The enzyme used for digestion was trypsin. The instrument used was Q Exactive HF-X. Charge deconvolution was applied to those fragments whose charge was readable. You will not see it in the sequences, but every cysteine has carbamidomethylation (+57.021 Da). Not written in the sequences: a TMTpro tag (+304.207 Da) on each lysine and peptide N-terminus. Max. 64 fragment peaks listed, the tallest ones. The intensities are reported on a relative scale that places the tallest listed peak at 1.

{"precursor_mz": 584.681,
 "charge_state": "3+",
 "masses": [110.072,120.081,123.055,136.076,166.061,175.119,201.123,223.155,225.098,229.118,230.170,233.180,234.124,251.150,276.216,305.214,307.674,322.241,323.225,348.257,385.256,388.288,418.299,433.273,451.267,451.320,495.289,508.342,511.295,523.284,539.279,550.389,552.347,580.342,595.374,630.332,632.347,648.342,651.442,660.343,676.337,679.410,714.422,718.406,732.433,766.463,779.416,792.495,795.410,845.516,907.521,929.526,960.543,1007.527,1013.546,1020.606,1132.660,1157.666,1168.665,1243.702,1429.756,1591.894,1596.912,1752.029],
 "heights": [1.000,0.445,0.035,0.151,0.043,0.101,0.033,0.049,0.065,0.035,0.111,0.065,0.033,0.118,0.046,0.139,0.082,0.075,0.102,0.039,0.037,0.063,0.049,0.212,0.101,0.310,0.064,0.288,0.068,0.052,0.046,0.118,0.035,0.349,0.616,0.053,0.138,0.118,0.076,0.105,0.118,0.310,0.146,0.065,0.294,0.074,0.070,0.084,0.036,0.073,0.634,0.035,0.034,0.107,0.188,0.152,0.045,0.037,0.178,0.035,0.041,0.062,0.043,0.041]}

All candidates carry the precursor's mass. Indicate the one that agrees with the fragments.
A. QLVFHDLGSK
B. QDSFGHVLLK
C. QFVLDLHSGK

Option C, QFVLDLHSGK. Per candidate, the matched b and y ions number 6 for A, 2 for B and 13 for C.

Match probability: 0.99
Fragment annotation: imm. H 110.072; imm. F 120.081; int(LD-CO) 201.123; int(LH-CO) 223.155; int(HS) 225.098; int(LD) 229.118; int(LH) 251.150; intact tag 305.214; b1 433.273; y1 451.320; y2 508.342; a2 552.347; b2 580.342; y3 595.374; b3 679.410; y4-H2O 714.422; y4 732.433; b4 792.495; y5 845.516; b5 907.521; y6 960.543; b6 1020.606; b7 1157.666; precursor 1752.029